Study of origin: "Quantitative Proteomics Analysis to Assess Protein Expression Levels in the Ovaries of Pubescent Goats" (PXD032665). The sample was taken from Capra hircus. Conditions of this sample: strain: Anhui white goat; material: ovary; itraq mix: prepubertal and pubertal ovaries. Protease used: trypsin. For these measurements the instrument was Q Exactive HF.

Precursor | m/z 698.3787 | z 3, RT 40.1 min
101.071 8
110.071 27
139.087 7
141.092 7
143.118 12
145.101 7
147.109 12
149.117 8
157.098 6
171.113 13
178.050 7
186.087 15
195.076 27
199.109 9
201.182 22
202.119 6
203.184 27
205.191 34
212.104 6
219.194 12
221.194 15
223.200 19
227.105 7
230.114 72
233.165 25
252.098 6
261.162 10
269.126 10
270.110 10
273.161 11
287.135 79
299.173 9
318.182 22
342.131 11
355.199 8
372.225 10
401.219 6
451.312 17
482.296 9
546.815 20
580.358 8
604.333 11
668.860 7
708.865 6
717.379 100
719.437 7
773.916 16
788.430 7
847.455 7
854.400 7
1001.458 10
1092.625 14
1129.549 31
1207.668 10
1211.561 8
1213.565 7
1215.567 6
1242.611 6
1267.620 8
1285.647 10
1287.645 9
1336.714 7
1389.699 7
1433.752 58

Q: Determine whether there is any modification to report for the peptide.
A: Yes (an iTRAQ 8-plex tag on K15).

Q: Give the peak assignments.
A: 101.071 Imm-Q, 143.118 internal GL-28, 171.113 internal GL, 186.087 internal QG, 202.119 a(2), 212.104 b(2)-18, 230.114 b(2), 233.165 internal LF-28, 261.162 internal LF, 269.126 b(3)-18, 270.110 b(3)-17, 287.135 b(3), 299.173 internal QGL, 318.182 internal GLF, 342.131 internal PED, 451.312 y(1), 482.296 y(5)^2, 546.815 y(6)^2, 580.358 y(2), 604.333 y(7)^2, 668.860 y(8)^2, 708.865 y(9)-17^2, 717.379 y(9)^2, 719.437 y(3)-17, 773.916 y(10)^2, 847.455 y(11)^2, 1092.625 y(6), 1207.668 y(7), 1336.714 y(8), 1433.752 y(9)

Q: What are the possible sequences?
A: TQGLFLPEDENLREK[iTRAQ8plex] [99%]

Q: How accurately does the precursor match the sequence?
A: m/z (calc) = 698.3775; error = +1.7 ppm.

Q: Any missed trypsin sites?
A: The number of missed sites is 1: after R13.

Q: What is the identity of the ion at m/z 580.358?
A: That's y(2) at m/z 580.358, in other words the last 2 residues (EK), charge 1+.

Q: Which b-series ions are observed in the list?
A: b2 and b3.